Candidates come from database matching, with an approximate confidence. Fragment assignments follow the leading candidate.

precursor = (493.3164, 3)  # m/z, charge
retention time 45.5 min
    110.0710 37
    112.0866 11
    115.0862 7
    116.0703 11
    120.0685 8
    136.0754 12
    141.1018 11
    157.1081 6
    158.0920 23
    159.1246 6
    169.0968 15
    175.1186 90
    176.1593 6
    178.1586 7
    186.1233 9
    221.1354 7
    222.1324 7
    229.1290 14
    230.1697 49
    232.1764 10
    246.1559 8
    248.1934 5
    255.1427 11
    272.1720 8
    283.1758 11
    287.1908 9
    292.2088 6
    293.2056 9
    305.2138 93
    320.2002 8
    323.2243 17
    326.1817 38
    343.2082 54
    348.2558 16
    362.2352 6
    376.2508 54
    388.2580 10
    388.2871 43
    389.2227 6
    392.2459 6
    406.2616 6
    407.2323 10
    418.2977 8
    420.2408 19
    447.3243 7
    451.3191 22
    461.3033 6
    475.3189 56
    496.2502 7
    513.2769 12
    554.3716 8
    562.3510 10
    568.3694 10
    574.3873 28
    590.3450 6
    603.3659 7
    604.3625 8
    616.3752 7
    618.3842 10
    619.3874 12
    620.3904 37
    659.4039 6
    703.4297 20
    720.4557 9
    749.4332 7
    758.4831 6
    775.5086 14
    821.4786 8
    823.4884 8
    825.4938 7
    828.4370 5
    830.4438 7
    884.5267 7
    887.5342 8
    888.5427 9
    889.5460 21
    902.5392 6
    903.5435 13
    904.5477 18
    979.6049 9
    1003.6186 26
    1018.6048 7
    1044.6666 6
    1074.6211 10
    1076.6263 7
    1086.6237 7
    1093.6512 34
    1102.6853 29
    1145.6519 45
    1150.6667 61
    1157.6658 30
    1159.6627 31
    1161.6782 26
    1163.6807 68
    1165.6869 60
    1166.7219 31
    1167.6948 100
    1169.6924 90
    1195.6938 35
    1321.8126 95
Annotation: 175.1186 -> y1 +R; 246.1559 -> y2 +A; 343.2082 -> y3 +P; 775.5086 -> y4 +K(tmtpro); 388.2580 -> y4^2+; 904.5477 -> y5 +E; 1003.6186 -> y6 +V; 1102.6853 -> y7 +V; 376.2508 -> b1 +(tmtpro)-A; 475.3189 -> b2 +V; 574.3873 -> b3 +V; 703.4297 -> b4 +E; 568.3694 -> b5^2+ +K(tmtpro); 157.1081 -> y1-18; 158.0920 -> y1-17; 229.1290 -> y2-17; 326.1817 -> y3-17; 758.4831 -> y4-17; 348.2558 -> a1; 447.3243 -> a2; 659.4039 -> int(EK(tmtpro)P); 112.0866 -> imm. R-17; 305.2138 -> cleaved tag
Proposed peptide: (tmtpro)-AVVEK(tmtpro)PAR (confident)
Theoretical neutral mass: 1476.9273 Da
Precursor neutral mass: 1476.927 Da

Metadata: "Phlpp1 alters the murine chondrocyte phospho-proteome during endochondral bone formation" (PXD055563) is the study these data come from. Source species: Mus musculus. The digesting enzyme was trypsin. The spectra were recorded on Orbitrap Fusion Lumos.